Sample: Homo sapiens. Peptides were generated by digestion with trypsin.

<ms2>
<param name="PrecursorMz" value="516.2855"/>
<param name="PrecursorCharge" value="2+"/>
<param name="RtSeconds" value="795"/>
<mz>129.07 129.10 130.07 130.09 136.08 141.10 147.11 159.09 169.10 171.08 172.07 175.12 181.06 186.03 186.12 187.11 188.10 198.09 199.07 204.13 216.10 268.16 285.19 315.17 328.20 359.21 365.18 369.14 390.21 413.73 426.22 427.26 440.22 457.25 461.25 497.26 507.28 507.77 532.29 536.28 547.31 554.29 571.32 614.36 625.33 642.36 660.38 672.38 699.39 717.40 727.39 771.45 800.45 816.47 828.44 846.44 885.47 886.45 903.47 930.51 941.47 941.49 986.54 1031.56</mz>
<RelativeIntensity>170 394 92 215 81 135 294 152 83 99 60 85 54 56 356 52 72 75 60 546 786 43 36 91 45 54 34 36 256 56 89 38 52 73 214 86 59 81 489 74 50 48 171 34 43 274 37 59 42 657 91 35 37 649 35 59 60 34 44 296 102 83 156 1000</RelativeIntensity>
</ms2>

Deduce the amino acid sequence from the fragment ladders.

The neutral mass of the precursor (m/z 516.2855, 2+) is 1030.556 Da.

The y-ion series, read from the C-terminus, with a start of 19.018 (water plus a proton):
y1 147.11: +128.09 = K
y2 204.13: +57.02 = G
y3 390.21: +186.08 = W
y4 461.25: +71.04 = A
y5 532.29: +71.04 = A
y6 717.40: +185.11 = K(+57.02)
y7 816.47: +99.07 = V
y8 930.51: +114.04 = N
Mass difference, last y ion to MH+: 101.05 = T

Take a proton (1.007) as the start and read the b series from the N-terminus:
b2 216.10: +215.09 = a gap that fits N + T, or Q + S (order open)
b3 315.17: +99.07 = V
b5 571.32: +256.15 = a gap that fits K + Q (order open)
b6 642.36: +71.04 = A
b7 828.44: +186.08 = W
The gap from the last b ion to the whole peptide (MH+, less water) is 185.11, which corresponds to a gap that fits G + K (order open)

TNVK[+57.0215]AAWGK, calculated mass 1030.556 Da, is the peptide that was matched.

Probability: 0.90
Assignments:
129.10: y1-H2O
130.09: y1-NH3
147.11: y1
159.09: immonium W
186.12: y2-H2O
187.11: y2-NH3
188.10: a2
198.09: b2-H2O
199.07: b2-NH3
204.13: y2
216.10: b2
285.19: internal VK[+57.0215]
315.17: b3
328.20: internal K[+57.0215]AA
359.21: y6²⁺
390.21: y3
427.26: internal VK[+57.0215]AA
457.25: y8-NH3²⁺
461.25: y4
507.28: parent-H2O²⁺
507.77: parent-NH3²⁺
532.29: y5
554.29: b5-NH3
571.32: b5
614.36: a6
625.33: b6-NH3
642.36: b6
717.40: y6
800.45: a7
816.47: y7
828.44: b7
930.51: y8
1031.56: parent